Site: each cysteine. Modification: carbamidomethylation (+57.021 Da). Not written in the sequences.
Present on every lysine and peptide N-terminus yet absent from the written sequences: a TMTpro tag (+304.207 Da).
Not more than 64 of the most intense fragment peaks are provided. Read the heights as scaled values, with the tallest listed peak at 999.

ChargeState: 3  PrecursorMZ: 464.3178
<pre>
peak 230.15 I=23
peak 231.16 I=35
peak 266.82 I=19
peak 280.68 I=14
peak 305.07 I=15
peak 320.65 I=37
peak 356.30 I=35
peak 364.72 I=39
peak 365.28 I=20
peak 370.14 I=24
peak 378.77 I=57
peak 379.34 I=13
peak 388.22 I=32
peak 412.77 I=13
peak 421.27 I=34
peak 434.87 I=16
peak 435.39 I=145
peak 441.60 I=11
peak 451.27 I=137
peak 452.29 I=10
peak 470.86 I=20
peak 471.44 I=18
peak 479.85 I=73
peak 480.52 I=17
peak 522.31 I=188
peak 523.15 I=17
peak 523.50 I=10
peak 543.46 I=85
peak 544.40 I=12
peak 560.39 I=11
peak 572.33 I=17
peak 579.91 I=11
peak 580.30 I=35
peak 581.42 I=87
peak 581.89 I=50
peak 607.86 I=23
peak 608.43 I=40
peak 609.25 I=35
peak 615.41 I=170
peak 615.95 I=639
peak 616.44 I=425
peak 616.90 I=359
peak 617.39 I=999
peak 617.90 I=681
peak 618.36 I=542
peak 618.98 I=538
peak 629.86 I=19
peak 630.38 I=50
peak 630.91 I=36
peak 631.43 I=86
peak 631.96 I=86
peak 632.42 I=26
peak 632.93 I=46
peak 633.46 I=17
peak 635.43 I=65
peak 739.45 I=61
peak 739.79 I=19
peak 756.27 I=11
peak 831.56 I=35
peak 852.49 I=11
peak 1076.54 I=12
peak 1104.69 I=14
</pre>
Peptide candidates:
- RVPVIAK	confident, 99%
Modified residues: only the fixed ones
Molecular formula: C52[13C]14H117N13[15N]4O14
Calculated mass: 1389.9317 Da
Precursor mass error: -0.1 ppm
Residues the ladder does not order: P3-V4
Assigned peaks:
451.27 y1
522.31 y2
635.43 y3
831.56 y5
231.16 b1 2+
378.77 b4 2+
435.39 b5 2+
617.39 y3-H2O
543.46 b2-NH3
739.45 b4-NH3
452.29 y1 13C
523.15 y2 13C
544.40 b2-NH3 13C

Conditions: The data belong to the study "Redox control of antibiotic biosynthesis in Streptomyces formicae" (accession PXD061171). This sample is of Streptomyces formicae origin. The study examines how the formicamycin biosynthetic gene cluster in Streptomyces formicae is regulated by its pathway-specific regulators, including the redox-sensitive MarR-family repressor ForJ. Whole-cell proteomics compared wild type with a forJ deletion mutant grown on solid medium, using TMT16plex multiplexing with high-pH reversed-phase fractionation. Conditions of this sample: material: whole-cell biomass; medium: SFM agar; time: 5 days growth. Digestion enzyme: trypsin. Measured on Orbitrap Eclipse (CID). MS2 resolution: low (0.5 m/z tolerance).